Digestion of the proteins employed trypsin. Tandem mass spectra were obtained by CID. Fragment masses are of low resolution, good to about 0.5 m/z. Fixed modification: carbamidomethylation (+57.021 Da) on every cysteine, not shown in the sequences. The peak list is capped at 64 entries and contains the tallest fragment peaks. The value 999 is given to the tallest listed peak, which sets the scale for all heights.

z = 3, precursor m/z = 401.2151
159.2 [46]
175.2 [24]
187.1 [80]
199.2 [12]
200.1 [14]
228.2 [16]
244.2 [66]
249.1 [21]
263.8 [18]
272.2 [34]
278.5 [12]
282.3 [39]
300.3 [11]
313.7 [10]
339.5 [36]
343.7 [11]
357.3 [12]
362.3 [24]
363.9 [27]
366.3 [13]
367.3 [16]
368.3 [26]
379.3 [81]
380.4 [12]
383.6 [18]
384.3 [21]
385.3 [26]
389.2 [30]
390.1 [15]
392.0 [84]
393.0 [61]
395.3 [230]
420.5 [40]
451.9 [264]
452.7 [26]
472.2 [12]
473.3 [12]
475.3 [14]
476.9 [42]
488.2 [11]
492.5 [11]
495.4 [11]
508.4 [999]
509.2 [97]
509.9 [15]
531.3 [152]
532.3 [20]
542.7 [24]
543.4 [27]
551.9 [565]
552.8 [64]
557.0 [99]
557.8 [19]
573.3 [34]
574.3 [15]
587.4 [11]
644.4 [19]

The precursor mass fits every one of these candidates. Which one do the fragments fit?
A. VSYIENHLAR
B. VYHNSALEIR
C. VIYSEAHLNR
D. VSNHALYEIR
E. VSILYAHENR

VSILYAHENR (E). For the b and y ions, the match counts are 5 for A, 4 for B, 3 for C, 6 for D and 10 for E.

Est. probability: 99%
Fragment matches:
y8(2+)	508.4
y9(2+)	551.9
y7(2+)	451.9
b2	187.1
a2	159.2
b3-H2O	282.3
y1	175.2